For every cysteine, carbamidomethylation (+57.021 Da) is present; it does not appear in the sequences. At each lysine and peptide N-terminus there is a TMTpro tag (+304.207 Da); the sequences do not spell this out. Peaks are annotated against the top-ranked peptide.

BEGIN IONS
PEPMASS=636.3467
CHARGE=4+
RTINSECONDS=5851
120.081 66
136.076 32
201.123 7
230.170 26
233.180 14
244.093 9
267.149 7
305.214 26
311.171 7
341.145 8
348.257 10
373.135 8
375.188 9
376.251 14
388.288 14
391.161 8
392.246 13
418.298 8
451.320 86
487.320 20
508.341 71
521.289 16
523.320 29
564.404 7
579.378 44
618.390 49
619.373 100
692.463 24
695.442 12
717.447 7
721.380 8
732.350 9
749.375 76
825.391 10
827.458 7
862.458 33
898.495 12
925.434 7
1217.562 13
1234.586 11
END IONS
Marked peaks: y1 at 451.320 | b4 at 749.375 | y2 at 508.341 | imm(F) at 120.081 | y3 at 579.378 | b5 at 862.458 | cleaved tag at 305.214 | y4 at 692.463 | b2 at 521.289 | b8-NH3 at 1217.562 | b1 at 392.246 | b8 at 1234.586 | EN internal at 244.093 | b4-NH3 at 732.350 | a4 at 721.380 | FDQ internal at 391.161 | QED internal at 373.135
Possible identities: {"SENNLQEDLFDQILAGK": "99%"}
Error: +0.2 ppm
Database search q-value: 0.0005
Observed mass: 2541.358 Da

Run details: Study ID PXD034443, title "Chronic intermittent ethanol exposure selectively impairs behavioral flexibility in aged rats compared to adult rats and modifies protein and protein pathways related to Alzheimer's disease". The sample was prepared from Rattus norvegicus. Sample details: material: hippocampus; time: young adult (8 weeks old at start); tmt mix: ethanol gavage and water gavage rats; fraction: 23. The protease here was trypsin. The mass spectrometer was Q Exactive HF.